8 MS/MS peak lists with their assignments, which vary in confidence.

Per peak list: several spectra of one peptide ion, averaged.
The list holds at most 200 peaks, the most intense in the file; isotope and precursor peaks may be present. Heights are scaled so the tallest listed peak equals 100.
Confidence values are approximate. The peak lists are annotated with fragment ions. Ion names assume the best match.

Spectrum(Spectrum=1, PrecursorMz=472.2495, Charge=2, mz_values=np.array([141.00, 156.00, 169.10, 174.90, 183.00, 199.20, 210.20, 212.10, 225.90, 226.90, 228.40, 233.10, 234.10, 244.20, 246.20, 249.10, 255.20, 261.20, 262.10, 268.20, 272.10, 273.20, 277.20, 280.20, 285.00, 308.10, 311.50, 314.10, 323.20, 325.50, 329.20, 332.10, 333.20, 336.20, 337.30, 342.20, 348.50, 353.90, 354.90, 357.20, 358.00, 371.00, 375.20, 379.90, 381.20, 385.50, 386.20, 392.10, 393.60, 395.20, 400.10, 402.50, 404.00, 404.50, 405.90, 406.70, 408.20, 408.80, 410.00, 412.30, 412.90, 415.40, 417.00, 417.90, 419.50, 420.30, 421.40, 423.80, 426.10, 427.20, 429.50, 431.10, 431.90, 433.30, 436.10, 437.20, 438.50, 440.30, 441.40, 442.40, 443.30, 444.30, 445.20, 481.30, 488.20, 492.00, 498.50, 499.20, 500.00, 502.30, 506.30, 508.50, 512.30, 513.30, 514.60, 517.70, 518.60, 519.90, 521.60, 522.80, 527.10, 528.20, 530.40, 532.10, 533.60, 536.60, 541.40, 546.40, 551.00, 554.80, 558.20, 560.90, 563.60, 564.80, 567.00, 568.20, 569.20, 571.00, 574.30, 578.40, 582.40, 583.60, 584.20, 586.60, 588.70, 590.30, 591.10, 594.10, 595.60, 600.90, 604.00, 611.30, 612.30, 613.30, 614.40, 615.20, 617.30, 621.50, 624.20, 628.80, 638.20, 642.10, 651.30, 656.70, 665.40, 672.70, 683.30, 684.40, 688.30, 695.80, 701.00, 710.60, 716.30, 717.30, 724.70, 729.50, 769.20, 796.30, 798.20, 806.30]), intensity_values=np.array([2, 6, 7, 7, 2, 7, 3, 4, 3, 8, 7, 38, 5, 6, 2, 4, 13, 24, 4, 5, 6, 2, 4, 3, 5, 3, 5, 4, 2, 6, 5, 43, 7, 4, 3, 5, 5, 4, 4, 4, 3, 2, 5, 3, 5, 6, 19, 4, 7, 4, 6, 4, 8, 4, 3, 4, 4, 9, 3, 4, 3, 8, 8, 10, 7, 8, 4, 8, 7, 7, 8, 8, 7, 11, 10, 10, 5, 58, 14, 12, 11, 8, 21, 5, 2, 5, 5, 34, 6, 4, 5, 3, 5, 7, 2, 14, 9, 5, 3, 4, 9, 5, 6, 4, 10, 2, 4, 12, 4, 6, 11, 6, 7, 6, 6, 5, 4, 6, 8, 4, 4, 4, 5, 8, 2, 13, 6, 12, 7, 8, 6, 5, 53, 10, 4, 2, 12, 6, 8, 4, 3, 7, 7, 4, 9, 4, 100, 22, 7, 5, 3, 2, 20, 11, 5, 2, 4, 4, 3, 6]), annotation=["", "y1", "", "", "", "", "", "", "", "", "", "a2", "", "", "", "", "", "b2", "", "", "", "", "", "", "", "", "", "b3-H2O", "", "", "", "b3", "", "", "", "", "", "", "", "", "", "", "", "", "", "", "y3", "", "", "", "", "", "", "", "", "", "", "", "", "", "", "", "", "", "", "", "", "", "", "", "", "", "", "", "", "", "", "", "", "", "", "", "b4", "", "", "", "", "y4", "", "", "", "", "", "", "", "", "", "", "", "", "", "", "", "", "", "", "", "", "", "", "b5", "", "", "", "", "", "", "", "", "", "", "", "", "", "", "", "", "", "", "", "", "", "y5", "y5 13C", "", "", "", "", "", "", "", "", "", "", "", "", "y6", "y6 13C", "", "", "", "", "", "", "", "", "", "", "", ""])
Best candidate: M(+15.99)IAILTEH (near certain)

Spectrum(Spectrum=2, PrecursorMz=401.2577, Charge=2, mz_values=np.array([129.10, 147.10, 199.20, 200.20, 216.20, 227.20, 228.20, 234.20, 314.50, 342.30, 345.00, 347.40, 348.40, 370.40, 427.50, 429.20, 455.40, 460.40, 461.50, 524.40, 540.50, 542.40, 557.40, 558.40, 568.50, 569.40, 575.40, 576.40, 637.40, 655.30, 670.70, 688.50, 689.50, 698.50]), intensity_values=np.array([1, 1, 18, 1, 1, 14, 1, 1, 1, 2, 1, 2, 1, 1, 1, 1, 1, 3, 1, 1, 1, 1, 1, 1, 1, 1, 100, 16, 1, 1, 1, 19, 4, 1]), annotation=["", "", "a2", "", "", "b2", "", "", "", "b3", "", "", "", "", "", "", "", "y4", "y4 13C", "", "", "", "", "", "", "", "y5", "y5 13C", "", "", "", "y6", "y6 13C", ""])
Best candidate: LIDIISK (toss-up); else ILDLLSK (long shot); else LIDILSK (long shot)
Mass alone cannot separate the I and L versions.

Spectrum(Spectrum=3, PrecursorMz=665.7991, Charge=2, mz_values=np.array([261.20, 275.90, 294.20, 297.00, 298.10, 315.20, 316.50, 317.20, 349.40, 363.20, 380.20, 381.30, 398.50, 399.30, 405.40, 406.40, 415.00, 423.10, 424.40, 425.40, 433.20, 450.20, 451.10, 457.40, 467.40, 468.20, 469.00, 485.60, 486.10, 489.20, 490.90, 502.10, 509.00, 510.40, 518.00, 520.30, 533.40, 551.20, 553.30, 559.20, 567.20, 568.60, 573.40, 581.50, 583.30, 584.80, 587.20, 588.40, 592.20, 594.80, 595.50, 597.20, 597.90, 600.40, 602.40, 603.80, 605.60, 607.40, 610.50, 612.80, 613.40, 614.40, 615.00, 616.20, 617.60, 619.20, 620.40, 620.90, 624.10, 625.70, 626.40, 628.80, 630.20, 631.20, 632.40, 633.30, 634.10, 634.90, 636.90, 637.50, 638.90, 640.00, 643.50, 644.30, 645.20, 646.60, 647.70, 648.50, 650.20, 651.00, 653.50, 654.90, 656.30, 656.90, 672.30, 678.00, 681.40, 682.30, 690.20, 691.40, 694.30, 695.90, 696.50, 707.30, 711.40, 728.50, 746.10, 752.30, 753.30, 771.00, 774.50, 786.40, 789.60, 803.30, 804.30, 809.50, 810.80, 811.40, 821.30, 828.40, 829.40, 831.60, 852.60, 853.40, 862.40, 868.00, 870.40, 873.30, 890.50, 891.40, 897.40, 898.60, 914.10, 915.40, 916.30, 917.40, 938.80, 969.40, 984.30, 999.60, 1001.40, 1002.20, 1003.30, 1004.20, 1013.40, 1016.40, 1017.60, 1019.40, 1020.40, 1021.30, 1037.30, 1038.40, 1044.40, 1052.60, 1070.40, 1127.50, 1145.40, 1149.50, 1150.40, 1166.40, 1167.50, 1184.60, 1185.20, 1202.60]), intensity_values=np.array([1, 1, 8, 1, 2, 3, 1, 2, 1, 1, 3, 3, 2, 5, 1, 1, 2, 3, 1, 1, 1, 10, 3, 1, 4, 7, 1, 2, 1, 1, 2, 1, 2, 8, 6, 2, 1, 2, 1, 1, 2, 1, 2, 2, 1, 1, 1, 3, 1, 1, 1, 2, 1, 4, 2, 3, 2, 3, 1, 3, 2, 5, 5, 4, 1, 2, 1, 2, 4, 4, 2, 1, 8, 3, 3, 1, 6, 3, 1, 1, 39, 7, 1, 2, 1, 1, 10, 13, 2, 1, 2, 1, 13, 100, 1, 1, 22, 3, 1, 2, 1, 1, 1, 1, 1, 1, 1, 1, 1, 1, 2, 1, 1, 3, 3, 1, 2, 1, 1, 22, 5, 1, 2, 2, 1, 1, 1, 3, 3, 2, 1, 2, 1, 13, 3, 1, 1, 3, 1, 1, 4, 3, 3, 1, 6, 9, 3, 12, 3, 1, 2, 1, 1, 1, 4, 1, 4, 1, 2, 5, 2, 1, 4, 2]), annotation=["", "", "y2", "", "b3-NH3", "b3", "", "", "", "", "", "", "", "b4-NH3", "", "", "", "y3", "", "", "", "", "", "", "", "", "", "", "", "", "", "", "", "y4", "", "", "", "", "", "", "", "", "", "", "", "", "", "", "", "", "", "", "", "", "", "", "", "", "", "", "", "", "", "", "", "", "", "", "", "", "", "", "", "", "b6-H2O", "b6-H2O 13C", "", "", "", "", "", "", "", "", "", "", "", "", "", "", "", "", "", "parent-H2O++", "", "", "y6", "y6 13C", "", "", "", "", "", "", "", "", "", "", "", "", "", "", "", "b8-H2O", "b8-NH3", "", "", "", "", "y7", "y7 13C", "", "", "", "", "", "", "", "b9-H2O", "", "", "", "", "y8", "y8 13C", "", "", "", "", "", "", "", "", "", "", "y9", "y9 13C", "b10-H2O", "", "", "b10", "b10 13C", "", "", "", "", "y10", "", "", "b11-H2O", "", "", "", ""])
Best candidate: QGETSFGNSEFK (near certain)

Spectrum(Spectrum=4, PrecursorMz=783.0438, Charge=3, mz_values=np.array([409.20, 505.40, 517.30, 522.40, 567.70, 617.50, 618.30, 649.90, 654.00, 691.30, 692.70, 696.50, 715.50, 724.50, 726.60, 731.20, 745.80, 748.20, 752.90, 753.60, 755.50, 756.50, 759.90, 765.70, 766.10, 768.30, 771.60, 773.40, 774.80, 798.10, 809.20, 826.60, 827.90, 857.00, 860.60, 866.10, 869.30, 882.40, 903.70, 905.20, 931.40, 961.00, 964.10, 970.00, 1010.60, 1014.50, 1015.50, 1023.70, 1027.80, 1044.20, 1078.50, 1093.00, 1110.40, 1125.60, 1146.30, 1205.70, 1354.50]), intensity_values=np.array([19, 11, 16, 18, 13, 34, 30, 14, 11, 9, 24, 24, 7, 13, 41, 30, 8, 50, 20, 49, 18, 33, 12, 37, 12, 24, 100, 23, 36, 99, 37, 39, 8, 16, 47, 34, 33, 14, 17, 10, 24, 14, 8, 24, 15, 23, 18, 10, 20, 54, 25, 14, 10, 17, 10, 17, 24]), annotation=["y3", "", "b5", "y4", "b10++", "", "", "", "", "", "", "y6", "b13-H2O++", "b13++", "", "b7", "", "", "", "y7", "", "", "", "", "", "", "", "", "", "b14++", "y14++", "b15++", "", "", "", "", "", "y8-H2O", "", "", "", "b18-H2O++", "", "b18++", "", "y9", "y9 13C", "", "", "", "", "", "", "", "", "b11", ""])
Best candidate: M(+15.99)GAQLTLQQM(+15.99)AQNFGSSLFSR (very likely)

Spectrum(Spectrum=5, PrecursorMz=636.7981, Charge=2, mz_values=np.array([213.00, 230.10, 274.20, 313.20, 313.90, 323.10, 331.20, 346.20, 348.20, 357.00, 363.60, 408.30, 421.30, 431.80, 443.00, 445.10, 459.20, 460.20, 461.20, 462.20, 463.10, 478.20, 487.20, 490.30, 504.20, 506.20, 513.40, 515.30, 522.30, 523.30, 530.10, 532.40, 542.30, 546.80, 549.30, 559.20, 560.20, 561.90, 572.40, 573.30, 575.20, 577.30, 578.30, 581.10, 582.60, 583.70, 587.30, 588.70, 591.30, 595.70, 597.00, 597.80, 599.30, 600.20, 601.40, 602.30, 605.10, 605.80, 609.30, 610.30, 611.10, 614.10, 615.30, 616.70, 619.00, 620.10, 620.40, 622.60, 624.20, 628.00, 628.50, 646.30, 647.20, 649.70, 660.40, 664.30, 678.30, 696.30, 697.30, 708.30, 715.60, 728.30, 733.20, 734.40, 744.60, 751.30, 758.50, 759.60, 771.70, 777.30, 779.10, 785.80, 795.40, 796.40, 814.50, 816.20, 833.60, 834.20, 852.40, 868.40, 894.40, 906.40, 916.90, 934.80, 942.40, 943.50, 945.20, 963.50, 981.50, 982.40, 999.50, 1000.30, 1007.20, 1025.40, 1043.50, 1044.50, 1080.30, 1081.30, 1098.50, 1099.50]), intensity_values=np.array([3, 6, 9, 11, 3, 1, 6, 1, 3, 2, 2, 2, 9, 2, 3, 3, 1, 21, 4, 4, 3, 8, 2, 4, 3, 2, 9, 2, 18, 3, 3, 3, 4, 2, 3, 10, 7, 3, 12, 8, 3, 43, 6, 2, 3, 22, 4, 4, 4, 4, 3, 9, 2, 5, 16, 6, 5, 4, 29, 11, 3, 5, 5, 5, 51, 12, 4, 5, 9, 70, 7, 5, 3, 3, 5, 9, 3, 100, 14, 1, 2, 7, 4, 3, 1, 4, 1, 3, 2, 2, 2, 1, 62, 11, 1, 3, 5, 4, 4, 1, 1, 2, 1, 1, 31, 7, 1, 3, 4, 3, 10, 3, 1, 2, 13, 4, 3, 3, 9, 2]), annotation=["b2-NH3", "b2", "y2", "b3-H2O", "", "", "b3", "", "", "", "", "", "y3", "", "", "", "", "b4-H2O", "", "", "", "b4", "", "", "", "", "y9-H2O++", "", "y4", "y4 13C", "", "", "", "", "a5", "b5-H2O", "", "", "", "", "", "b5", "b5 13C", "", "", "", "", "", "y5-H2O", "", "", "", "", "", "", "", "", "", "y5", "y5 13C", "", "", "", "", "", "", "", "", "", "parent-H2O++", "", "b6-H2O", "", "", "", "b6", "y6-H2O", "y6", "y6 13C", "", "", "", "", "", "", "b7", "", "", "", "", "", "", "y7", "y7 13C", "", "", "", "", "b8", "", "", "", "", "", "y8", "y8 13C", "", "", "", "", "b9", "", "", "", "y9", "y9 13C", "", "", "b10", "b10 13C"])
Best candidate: NDTFVSSTM(+15.99)VR (near certain)

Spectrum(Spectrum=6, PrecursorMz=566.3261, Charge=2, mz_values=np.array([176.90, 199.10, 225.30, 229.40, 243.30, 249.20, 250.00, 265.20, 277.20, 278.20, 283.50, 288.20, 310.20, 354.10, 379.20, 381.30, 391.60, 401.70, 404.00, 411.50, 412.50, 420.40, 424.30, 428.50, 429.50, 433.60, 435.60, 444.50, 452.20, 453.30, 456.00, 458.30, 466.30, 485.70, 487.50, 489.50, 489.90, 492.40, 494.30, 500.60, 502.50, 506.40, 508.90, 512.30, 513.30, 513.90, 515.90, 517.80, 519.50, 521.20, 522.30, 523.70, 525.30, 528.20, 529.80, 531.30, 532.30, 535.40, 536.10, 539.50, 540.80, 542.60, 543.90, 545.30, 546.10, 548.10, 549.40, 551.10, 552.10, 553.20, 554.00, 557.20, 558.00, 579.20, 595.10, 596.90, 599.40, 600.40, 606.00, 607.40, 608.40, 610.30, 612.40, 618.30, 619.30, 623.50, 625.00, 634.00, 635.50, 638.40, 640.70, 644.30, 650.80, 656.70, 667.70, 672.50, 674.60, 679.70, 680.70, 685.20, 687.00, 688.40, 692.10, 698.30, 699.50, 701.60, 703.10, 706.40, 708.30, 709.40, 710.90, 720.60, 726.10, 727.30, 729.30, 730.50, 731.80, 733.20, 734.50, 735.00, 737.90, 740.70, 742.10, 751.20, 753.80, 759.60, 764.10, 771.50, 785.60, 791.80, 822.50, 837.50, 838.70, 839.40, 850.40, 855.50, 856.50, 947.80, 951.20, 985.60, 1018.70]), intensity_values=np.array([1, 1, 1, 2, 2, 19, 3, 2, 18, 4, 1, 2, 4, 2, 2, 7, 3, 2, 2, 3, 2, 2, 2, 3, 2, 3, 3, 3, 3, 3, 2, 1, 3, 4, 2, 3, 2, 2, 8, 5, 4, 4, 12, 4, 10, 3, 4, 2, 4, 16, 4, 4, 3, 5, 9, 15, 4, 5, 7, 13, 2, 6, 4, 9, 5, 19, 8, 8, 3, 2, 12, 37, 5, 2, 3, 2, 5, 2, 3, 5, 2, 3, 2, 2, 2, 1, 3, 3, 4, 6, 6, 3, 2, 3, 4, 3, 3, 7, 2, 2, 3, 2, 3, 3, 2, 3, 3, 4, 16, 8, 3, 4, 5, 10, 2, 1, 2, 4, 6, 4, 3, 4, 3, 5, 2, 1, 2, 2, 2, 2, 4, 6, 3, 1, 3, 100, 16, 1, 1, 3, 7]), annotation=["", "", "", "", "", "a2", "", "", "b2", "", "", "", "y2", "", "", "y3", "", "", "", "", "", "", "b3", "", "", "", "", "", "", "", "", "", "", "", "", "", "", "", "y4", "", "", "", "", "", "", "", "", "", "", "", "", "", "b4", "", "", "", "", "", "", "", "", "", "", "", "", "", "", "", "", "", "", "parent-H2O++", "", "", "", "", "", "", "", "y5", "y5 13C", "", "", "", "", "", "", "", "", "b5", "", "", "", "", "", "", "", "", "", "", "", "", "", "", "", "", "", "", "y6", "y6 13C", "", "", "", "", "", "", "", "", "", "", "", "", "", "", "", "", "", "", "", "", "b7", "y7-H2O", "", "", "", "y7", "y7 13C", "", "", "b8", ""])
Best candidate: IYFTLLAYK (near certain)

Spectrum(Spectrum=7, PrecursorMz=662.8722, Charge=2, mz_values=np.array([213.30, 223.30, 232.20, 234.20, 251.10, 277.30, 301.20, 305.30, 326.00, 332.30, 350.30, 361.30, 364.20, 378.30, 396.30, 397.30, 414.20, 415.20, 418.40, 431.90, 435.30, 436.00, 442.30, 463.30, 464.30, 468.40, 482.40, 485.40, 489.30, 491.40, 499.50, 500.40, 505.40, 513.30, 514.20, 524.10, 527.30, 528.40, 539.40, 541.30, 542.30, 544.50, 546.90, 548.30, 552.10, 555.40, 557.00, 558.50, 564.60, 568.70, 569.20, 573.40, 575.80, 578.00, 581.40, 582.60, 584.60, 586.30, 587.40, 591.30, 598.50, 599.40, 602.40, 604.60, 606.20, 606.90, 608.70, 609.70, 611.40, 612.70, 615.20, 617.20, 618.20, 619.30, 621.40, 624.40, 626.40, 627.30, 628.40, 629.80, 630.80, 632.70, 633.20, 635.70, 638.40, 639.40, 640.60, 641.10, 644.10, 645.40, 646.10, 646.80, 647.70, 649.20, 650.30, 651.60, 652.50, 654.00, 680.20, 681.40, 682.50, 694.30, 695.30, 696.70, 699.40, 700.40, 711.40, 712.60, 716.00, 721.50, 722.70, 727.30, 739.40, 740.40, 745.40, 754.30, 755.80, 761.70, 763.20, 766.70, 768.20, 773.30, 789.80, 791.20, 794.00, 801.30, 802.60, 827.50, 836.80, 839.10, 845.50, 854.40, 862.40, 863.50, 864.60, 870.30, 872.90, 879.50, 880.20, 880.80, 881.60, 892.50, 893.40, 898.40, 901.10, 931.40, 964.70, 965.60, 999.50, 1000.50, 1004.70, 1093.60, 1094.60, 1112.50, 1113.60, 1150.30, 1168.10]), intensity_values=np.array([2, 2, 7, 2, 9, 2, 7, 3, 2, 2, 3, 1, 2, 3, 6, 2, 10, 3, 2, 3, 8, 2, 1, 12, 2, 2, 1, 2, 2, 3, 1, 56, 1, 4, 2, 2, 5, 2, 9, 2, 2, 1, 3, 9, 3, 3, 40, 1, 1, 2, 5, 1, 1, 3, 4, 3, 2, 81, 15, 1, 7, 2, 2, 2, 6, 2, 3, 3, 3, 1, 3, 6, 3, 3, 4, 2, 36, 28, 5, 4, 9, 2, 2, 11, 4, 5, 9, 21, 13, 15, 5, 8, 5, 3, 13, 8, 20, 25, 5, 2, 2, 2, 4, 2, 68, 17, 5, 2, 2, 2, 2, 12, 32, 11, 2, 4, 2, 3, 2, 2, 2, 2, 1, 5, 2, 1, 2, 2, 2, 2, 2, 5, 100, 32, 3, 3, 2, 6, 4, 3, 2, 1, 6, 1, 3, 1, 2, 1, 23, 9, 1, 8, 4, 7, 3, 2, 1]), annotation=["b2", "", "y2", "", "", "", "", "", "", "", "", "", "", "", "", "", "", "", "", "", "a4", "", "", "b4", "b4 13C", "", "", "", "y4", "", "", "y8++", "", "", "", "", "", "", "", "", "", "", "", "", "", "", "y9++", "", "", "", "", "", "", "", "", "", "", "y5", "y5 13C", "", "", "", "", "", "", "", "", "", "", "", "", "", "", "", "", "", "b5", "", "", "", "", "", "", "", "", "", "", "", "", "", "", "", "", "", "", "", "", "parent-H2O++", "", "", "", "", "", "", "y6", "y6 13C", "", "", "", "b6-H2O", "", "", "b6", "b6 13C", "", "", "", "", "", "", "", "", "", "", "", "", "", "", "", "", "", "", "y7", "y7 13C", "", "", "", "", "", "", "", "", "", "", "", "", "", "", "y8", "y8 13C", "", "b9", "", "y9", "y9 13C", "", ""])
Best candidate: IVLHYLPQEGR (near certain)

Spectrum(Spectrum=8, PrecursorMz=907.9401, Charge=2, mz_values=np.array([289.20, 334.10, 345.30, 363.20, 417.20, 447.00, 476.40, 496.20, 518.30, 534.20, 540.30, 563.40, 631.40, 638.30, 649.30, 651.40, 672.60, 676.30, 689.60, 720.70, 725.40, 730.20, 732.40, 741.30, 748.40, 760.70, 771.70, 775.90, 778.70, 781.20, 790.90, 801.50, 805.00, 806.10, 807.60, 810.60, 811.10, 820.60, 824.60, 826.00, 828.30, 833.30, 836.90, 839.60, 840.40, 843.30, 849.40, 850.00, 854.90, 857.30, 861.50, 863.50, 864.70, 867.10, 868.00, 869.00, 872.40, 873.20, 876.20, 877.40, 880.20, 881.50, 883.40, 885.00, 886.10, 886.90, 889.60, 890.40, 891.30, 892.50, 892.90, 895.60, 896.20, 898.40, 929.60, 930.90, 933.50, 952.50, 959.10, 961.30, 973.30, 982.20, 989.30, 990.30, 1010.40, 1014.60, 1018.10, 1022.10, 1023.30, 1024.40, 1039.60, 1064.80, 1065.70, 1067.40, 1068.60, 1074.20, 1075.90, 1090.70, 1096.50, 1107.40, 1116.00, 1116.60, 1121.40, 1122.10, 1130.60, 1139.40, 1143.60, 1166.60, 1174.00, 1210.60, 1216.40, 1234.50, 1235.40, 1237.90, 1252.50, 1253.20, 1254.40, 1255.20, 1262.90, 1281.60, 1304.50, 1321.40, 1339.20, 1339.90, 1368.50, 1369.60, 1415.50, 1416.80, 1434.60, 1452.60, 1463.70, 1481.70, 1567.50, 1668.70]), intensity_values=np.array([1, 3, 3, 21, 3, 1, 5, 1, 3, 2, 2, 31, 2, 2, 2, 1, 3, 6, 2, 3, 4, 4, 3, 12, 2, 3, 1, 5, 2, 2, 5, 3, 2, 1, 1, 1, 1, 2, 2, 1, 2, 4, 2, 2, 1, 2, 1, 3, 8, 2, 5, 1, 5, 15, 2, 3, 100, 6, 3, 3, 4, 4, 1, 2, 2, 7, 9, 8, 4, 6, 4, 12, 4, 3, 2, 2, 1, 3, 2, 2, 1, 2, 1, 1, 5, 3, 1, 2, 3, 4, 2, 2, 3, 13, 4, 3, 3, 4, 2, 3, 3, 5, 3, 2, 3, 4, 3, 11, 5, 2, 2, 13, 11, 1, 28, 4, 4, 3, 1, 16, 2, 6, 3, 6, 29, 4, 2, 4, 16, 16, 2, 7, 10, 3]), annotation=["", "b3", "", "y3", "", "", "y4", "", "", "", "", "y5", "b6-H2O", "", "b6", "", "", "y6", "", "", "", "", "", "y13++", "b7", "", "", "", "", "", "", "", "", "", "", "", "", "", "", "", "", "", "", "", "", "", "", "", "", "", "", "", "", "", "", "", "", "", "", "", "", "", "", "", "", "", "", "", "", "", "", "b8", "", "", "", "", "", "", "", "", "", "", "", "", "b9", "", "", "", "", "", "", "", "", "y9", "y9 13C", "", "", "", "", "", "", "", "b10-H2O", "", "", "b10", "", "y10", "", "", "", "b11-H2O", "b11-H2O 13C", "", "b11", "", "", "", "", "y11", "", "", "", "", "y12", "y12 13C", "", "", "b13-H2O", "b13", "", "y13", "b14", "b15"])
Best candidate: SFVLSDVM(+15.99)DEISIDTK (near certain)

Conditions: The specimen is from Schizosaccharomyces pombe. Fragmentation method: CID. Expect fragment mass errors of up to 0.5 m/z.